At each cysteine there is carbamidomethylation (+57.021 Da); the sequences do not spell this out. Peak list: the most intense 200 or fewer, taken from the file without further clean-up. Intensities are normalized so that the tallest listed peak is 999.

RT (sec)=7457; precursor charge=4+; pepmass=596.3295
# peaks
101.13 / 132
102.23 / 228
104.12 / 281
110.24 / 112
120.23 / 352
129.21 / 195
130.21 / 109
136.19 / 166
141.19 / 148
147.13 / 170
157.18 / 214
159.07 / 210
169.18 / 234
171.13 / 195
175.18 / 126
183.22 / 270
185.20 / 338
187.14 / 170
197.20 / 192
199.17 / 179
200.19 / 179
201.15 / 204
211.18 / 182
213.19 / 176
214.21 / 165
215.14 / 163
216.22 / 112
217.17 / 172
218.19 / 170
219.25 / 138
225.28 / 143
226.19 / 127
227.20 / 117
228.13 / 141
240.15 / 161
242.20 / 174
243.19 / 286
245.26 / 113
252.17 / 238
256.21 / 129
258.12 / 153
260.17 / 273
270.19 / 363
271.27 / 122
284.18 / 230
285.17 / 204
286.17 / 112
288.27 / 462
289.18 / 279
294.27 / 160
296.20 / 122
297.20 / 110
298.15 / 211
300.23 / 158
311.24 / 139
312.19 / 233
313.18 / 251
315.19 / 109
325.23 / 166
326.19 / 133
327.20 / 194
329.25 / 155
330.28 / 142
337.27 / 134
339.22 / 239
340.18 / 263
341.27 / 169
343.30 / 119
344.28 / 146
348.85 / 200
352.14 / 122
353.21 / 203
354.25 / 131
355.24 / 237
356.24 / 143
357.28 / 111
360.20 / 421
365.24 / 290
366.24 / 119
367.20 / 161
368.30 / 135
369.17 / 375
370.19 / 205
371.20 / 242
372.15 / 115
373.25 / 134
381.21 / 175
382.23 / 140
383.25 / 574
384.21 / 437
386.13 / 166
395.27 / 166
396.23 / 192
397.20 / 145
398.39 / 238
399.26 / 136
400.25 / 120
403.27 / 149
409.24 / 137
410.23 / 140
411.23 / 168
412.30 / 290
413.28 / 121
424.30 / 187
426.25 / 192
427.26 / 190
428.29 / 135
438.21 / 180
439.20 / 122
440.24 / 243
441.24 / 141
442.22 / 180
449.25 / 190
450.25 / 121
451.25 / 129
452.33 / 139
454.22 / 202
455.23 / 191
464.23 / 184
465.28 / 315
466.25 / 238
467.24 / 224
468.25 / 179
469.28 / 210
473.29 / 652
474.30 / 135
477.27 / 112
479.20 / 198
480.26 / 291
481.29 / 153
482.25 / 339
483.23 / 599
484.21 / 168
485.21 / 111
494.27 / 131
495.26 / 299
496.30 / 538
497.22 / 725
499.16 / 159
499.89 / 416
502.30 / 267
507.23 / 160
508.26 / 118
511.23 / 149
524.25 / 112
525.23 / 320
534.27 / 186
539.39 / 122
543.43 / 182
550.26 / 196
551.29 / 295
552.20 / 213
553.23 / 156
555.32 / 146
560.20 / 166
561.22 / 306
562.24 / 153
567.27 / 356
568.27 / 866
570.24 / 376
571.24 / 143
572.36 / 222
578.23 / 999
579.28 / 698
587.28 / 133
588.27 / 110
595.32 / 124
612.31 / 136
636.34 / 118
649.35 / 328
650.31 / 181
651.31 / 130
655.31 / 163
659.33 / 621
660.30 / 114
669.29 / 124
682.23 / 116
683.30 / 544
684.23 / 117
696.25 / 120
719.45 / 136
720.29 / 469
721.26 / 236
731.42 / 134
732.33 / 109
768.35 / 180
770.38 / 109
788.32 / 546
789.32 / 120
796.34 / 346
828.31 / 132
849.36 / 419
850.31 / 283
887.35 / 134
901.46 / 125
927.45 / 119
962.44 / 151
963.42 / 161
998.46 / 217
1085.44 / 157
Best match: IAQADALLMQLESPLESVLAAAK
Confidence: almost certain, 99%
Molecular formula: C105H180N26O34S
Precursor error: +0.5 ppm
Bonds covered: 17 of 22
Measured neutral mass: 2381.289 Da
Stretches of unproven order: I1-A2, A4-D5, Q10-E12
Annotation: 473.29 y5+, 659.33 y7+, 788.32 y8+, 683.30 b7+, 360.20 y4+, 499.89 y10++, 570.24 b6+, 796.34 b8+, 185.20 b2+, 649.35 b12++, 289.18 y3+, 313.18 b3+, 572.36 y6+, 998.46 y10+, 543.43 y11++, 147.13 y1+, 499.16 b5+, 571.24 b6+ iso1, 474.30 y5+ iso1, 901.46 y9+, 789.32 y8+ iso1, 927.45 b9+, 684.23 b7+ iso1, 660.30 y7+ iso1

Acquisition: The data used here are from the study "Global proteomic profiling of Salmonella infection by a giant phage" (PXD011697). Source organism: Salmonella phage SPN3US. Proteins were subjected to digestion with trypsin. Spectra from Orbitrap Fusion Lumos. The fragment scans are low resolution (about ±0.5 m/z).